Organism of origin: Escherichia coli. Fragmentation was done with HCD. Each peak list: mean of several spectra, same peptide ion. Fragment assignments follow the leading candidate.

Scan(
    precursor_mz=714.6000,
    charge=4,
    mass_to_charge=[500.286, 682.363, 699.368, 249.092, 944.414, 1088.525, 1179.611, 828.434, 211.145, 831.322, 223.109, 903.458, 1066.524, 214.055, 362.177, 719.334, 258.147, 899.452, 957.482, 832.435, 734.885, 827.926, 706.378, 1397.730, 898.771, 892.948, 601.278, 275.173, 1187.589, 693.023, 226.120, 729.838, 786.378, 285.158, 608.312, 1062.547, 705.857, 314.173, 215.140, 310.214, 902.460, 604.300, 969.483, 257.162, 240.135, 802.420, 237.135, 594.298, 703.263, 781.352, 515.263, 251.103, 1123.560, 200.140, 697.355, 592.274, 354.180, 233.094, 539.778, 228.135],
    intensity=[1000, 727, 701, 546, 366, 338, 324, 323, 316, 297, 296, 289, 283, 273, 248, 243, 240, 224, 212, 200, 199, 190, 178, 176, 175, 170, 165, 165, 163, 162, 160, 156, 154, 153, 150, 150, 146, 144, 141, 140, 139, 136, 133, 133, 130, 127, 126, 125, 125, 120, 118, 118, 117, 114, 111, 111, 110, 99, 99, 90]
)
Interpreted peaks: 211.145 [internal-PL], 223.109 [a2+], 226.120 [internal-PQ], 233.094 [b2-H2O+], 251.103 [b2+], 257.162 [y2-H2O+], 258.147 [y2-NH3+], 275.173 [y2+], 310.214 [internal-PLV], 354.180 [internal-PQQ], 500.286 [y4+], 515.263 [internal-KEWA], 592.274 [b10-H2O++], 594.298 [y10++], 601.278 [b10++], 699.368 [y12++], 703.263 [b6+], 729.838 [b12++], 734.885 [y13++], 827.926 [y14++], 828.434 [y7+], 831.322 [b7+], 944.414 [b8+], 957.482 [y8+], 1088.525 [y9+], 1187.589 [y10+], 1397.730 [y12+]
Top candidate: YSEDHAQIKEWAPLVMEGRDPQQK (confidence 99%)
Share of listed intensity explained: 50%
Backbone bonds with an ion: 13 of 23
Source protein: Malate:quinone oxidoreductase (mqo, P33940)
Organism: Escherichia coli